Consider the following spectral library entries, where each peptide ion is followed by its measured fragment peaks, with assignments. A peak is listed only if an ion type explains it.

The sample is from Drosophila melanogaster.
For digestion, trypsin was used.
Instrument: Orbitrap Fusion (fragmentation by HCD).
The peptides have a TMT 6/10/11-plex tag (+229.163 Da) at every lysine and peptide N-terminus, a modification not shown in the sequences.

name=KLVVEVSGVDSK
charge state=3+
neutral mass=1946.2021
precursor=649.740
	201.1230 -- 352 [int(VE-CO)]
	229.1178 -- 296 [int(VE)]
	230.1697 -- 6504 [cleaved tag]
	294.2169 -- 1401 [b1++]
	350.7587 -- 3159 [b2++]
	376.2747 -- 2668 [y1]
	400.2927 -- 6235 [b3++]
	449.8266 -- 3176 [b4++]
	463.3067 -- 6704 [y2]
	514.3482 -- 10000 [b5++]
	563.8823 -- 2424 [b6++]
	564.3838 -- 2661 [b6++ isotope]
	578.3334 -- 4644 [y3]
	587.4268 -- 1046 [b1]
	598.3932 -- 398 [b7-H2O++]
	598.8949 -- 463 [b7-H2O++ isotope]
	607.3984 -- 1465 [b7++]
	607.8998 -- 1893 [b7++ isotope]
	626.9037 -- 827 [b8-H2O++]
	627.4055 -- 1089 [b8-H2O++ isotope]
	635.9093 -- 1042 [b8++]
	636.4107 -- 1453 [b8++ isotope]
	644.0709 -- 682 [prec-NH3+++]
	677.4017 -- 995 [y4]
	700.5110 -- 882 [b2]
	734.4231 -- 3049 [y5]
	742.9566 -- 495 [b10++]
	799.5790 -- 1229 [b3]
	803.4451 -- 339 [y6-H2O]
	821.4553 -- 5259 [y6]
	898.6468 -- 823 [b4]
	920.5236 -- 1484 [y7]
	999.6948 -- 299 [a5]
	1027.6895 -- 1536 [b5]
	1031.5542 -- 291 [y8-H2O]
	1049.5657 -- 1272 [y8]
	1126.7568 -- 363 [b6]
	1148.6340 -- 836 [y9]
	1149.6367 -- 954 [y9 isotope]
	1270.8110 -- 269 [b8]
	1271.8145 -- 312 [b8 isotope]
Match probability: 99%

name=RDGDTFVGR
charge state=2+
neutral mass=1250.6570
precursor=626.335
	120.0809 -- 740 [immonium F]
	157.1086 -- 398 [y1-H2O]
	158.0926 -- 922 [y1-NH3]
	175.1192 -- 3617 [y1]
	215.1141 -- 986 [y2-NH3]
	221.1285 -- 261 [int(TF-CO)]
	230.1704 -- 2013 [cleaved tag]
	232.1405 -- 938 [y2]
	249.1235 -- 625 [int(TF)]
	274.1034 -- 359 [int(GDT)]
	314.1825 -- 987 [y3-NH3]
	331.2089 -- 502 [y3]
	337.1773 -- 1075 [b4++]
	358.2766 -- 311 [a1]
	378.6957 -- 195 [b5-H2O++]
	386.2715 -- 7874 [b1]
	387.7008 -- 334 [b5++]
	389.1305 -- 188 [int(DGDT)]
	421.1722 -- 432 [int(GDTF)]
	452.2304 -- 258 [b6-H2O++]
	461.2354 -- 784 [b6++]
	478.2780 -- 506 [y4]
	484.2725 -- 1959 [b2-NH3]
	501.2990 -- 5348 [b2]
	510.7699 -- 492 [b7++]
	539.2817 -- 279 [b8++]
	561.3152 -- 348 [y5-H2O]
	579.3260 -- 8600 [y5]
	617.3322 -- 4811 [prec-H2O++]
	617.8257 -- 10000 [prec-NH3++]
	655.3376 -- 379 [b4-H2O]
	656.3210 -- 879 [b4-NH3]
	673.3484 -- 2161 [b4]
	677.3260 -- 239 [y6-NH3]
	733.3647 -- 325 [y7-H2O]
	734.3461 -- 255 [y7-NH3]
	751.3753 -- 6881 [y7]
	757.3693 -- 344 [b5-NH3]
	848.3923 -- 836 [y8-H2O]
	849.3751 -- 668 [y8-NH3]
	866.4028 -- 5456 [y8]
	893.4711 -- 269 [a6]
	904.4392 -- 356 [b6-NH3]
	921.4670 -- 335 [b6]
Match probability: 99%

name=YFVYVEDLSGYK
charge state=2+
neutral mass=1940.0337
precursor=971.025
	120.0806 -- 446 [immonium F]
	136.0754 -- 586 [immonium Y]
	201.1224 -- 188 [int(LS)]
	219.1487 -- 176 [int(FV-CO)]
	229.1174 -- 111 [int(VE)]
	230.1695 -- 10000 [cleaved tag]
	235.1433 -- 279 [int(VY-CO)]
	247.1434 -- 280 [int(FV)]
	263.1379 -- 424 [int(VY)]
	344.1441 -- 189 [int(VED)]
	365.2374 -- 2391 [a1]
	376.2744 -- 3408 [y1]
	393.2322 -- 5757 [b1]
	410.2061 -- 372 [int(FVY)]
	507.2069 -- 277 [int(YVED)]
	512.3055 -- 2089 [a2]
	539.3374 -- 1122 [y2]
	540.3003 -- 7710 [b2]
	596.3588 -- 2683 [y3]
	611.3738 -- 1567 [a3]
	639.3685 -- 6108 [b3]
	665.3803 -- 108 [y4-H2O]
	683.3906 -- 2832 [y4]
	774.4366 -- 836 [a4]
	778.4622 -- 190 [y5-H2O]
	796.4744 -- 3420 [y5]
	802.4312 -- 4355 [b4]
	873.5059 -- 480 [a5]
	901.5001 -- 1738 [b5]
	911.5013 -- 1772 [y6]
	962.0233 -- 142 [prec-H2O++]
	962.5185 -- 186 [prec-H2O++ isotope]
	1002.5452 -- 187 [a6]
	1022.5338 -- 363 [y7-H2O]
	1030.5410 -- 937 [b6]
	1040.5425 -- 1927 [y7]
	1139.6113 -- 1824 [y8]
	1145.5674 -- 3225 [b7]
	1230.6619 -- 107 [a8]
	1258.6523 -- 718 [b8]
	1302.6735 -- 1854 [y9]
	1345.6848 -- 412 [b9]
	1384.6975 -- 169 [b10-H2O]
	1401.7388 -- 735 [y10]
	1530.7931 -- 106 [y11-H2O]
	1548.8114 -- 613 [y11]
Match probability: 99%

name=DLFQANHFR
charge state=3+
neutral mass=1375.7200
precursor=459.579
	120.0806 -- 8537 [immonium F]
	158.0921 -- 411 [y1-NH3]
	175.1186 -- 2444 [y1]
	224.1135 -- 158 [int(NH-CO)]
	230.1262 -- 1085 [y3++]
	230.1696 -- 944 [cleaved tag]
	252.1084 -- 1021 [int(NH)]
	257.1389 -- 411 [int(HF-CO)]
	276.1335 -- 165 [int(FQ)]
	278.6341 -- 319 [y4-NH3++]
	285.1337 -- 549 [int(HF)]
	287.1481 -- 264 [y4++]
	305.1599 -- 604 [y2-NH3]
	314.1529 -- 206 [y5-NH3++]
	322.1864 -- 2689 [y2]
	323.1453 -- 581 [int(ANH)]
	345.1960 -- 10000 [b1]
	378.1810 -- 225 [y6-NH3++]
	399.1763 -- 265 [int(NHF)]
	430.2850 -- 3422 [a2]
	442.2184 -- 865 [y3-NH3]
	470.2131 -- 201 [int(ANHF)]
	556.2611 -- 1040 [y4-NH3]
	573.2877 -- 2557 [y4]
	577.3531 -- 1700 [a3]
	605.3481 -- 4725 [b3]
	627.2979 -- 889 [y5-NH3]
	644.3247 -- 3355 [y5]
	705.4116 -- 412 [a4]
	733.4064 -- 1420 [b4]
	755.3560 -- 1689 [y6-NH3]
	772.3831 -- 1214 [y6]
	787.4158 -- 128 [b5-NH3]
	804.4430 -- 340 [b5]
	901.4594 -- 117 [b6-NH3]
	902.4215 -- 228 [y7-NH3]
	918.4857 -- 207 [b6]
	919.4483 -- 318 [y7]
Match probability: 99%

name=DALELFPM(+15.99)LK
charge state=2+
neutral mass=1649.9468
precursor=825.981
	120.0806 -- 254 [immonium F]
	230.1696 -- 3108 [cleaved tag]
	243.1333 -- 162 [int(LE)]
	245.0947 -- 173 [int(PM(+15.99))]
	314.1700 -- 152 [int(ALE)]
	317.2013 -- 139 [a1]
	345.1961 -- 2708 [b1]
	376.2746 -- 2546 [y1]
	388.2382 -- 1135 [a2]
	416.2331 -- 3032 [b2]
	489.3584 -- 1593 [y2]
	501.3221 -- 961 [a3]
	529.3170 -- 3018 [b3]
	572.3954 -- 601 [y3-CH4SO]
	630.3644 -- 1177 [a4]
	640.3492 -- 113 [b4-H2O]
	658.3593 -- 8345 [b4]
	669.4479 -- 8872 [y4-CH4SO]
	733.4462 -- 1703 [y4]
	743.4483 -- 1109 [a5]
	753.4323 -- 126 [b5-H2O]
	771.4430 -- 6987 [b5]
	793.9796 -- 10000 [prec-CH4SO++]
	816.5162 -- 2856 [y5-CH4SO]
	816.9738 -- 120 [prec-H2O++]
	880.5144 -- 486 [y5]
	890.5165 -- 2313 [a6]
	900.5019 -- 182 [b6-H2O]
	918.5112 -- 5298 [b6]
	929.6001 -- 1216 [y6-CH4SO]
	993.5982 -- 215 [y6]
	1015.5616 -- 190 [b7]
	1058.6421 -- 858 [y7-CH4SO]
	1098.6003 -- 384 [b8-CH4SO]
	1122.6403 -- 155 [y7]
	1171.7253 -- 443 [y8-CH4SO]
	1211.6846 -- 238 [b9-CH4SO]
	1242.7629 -- 456 [y9-CH4SO]
Match probability: 99%